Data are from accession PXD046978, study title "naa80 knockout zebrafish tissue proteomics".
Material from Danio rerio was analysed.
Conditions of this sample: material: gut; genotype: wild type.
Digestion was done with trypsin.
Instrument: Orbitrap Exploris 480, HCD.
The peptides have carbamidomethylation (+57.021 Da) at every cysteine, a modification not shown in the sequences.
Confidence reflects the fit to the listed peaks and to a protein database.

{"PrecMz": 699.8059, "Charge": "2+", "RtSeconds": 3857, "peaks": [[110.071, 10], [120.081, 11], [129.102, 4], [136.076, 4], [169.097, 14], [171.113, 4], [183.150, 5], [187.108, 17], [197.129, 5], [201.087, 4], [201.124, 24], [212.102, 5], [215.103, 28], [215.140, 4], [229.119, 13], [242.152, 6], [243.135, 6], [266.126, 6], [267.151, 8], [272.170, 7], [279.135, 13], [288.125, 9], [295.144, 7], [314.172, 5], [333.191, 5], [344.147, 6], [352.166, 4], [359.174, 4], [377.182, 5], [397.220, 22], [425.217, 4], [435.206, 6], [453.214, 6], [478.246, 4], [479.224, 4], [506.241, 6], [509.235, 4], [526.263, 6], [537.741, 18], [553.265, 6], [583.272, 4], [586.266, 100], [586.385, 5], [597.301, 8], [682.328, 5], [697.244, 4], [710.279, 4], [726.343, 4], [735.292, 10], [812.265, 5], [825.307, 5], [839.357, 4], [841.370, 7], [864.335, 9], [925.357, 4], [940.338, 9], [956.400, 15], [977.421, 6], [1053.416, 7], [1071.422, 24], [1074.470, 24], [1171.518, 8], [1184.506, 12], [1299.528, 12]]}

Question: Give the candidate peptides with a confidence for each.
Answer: VDLDDDEAEHQL, 99%

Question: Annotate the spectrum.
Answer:
* 215.103 = b2
* 1071.422 = y9
* 397.220 = y3
* 187.108 = a2
* 956.400 = y8
* 1299.528 = y11
* 1184.506 = y10
* 110.071 = imm. H
* 597.301 = y5
* 841.370 = y7
* 1053.416 = y9-18
* 242.152 = y2-18
* 243.135 = y2-17
* 526.263 = y4
* 344.147 = internal-DLD
* 726.343 = y6
* 509.235 = y4-17

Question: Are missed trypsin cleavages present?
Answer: No, none.

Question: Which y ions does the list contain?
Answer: y3, y4, y5, y6, y7, y8, y9, y10 and y11.

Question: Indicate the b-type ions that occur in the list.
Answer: b2.